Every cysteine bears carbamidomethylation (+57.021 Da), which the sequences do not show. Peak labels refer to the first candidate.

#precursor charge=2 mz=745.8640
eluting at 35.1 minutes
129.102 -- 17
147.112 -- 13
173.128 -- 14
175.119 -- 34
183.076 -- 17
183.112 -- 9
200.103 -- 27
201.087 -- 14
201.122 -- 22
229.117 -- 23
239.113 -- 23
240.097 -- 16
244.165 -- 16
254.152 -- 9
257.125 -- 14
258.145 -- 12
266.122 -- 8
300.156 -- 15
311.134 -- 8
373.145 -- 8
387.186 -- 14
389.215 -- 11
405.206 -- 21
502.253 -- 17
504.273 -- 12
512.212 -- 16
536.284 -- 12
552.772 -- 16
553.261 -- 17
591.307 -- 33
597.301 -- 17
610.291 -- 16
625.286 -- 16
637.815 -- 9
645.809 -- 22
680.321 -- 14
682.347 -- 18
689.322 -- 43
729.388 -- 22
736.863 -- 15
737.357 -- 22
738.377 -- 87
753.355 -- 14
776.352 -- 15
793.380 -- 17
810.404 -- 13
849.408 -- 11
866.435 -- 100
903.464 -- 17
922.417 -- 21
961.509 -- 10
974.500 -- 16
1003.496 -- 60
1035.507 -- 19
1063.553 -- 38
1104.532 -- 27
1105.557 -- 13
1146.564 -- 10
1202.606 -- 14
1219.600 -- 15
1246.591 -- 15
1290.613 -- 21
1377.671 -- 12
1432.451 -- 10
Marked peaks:
- a2, 173.13
- y1, 175.12
- b2-H2O, 183.11
- b2, 201.12
- int TH, 239.11
- a3, 244.17
- b3-H2O, 254.15
- int HQ, 266.12
- b4, 387.19
- y3, 405.21
- y8^2, 502.25
- y4, 504.27
- y9^2, 552.77
- y5, 591.31
- a6, 597.30
- y10^2, 610.29
- b6, 625.29
- y11^2, 645.81
- y12-H2O^2, 680.32
- y12^2, 689.32
- parent-H2O^2, 736.86
- parent-NH3^2, 737.36
- y6, 738.38
- b7, 753.36
- y7-NH3, 849.41
- y7, 866.44
- y8, 1003.50
- y9, 1104.53
- y11, 1290.61
Peptide: ISADTHQFSVTER
Est. probability: 99%
Calculated mass: 1489.7161 Da
Matched intensity: 57%
Bonds covered: 11 of 12
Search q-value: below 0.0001
Observed mass: 1489.713 Da
Order not fixed by the main ion series: T11-E12

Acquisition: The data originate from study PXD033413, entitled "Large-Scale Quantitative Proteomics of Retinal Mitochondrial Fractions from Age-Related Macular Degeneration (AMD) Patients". Derived from Homo sapiens. Sample details: material: retinal pigment epithelium, organelle-enriched fraction; clinical group: early AMD (Minnesota Grading System stage 2). Proteolysis: trypsin. The instrument used was Orbitrap Fusion Lumos.